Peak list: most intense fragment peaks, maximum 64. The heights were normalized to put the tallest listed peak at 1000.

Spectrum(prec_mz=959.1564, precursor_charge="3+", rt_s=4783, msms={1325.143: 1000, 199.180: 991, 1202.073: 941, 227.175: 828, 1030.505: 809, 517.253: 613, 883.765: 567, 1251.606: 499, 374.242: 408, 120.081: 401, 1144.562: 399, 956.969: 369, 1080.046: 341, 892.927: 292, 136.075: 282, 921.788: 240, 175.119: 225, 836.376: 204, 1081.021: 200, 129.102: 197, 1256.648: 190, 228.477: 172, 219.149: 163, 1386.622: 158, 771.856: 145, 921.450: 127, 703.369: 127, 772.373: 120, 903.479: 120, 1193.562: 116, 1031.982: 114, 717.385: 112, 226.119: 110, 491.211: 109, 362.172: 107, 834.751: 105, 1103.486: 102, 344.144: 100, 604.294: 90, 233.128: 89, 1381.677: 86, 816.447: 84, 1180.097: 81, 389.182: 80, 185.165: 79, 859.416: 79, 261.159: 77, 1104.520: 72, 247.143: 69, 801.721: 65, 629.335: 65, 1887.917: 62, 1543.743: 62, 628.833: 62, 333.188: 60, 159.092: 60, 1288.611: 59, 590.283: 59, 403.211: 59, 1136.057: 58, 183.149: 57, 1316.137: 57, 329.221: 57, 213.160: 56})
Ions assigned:
  175.119 y1 +R
  403.211 y3 +PM
  517.253 y4 +N
  1103.486 y10
  1386.622 y13 +PGE
  771.856 y14^2 +R
  836.376 y15^2 +E
  892.927 y16^2 +I
  956.969 y17^2 +K
  1030.505 y18^2 +F
  1080.046 y19^2 +V
  1144.562 y20^2 +E
  1202.073 y21^2 +D
  1251.606 y22^2 +V
  1325.143 y23^2 +F
  883.765 y23^3
  1381.677 y24^2 +I
  227.175 b2 +II
  374.242 b3 +F
  717.385 b6 +VDE
  816.447 b7 +V
  1180.097 b21^2
  1136.057 y20-17^2
  1193.562 y21-17^2
  1316.137 y23-18^2
  199.180 a2
  219.149 int FV-28
  247.143 int FV
  261.159 int IF
  344.144 int VDE
  362.172 int FVD
  491.211 int FVDE
  120.081 imm F
Suggested sequence: IIFVDEVFKIERPGEGSPMVDNPMR
Probability correct: 99%
Mods: none | Error: +2.3 ppm | Explained intensity: 76% | Bonds covered: 16 of 24 | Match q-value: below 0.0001 | Observed mass: 2874.447 Da | Residues the ladder does not order: P13-E15, G16-D21, P23-M24

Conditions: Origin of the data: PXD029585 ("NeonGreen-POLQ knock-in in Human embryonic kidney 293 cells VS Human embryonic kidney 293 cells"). Sample origin: Homo sapiens. Proteolytic enzyme: trypsin. MS2 spectra: HCD, acquired on Orbitrap Exploris 480.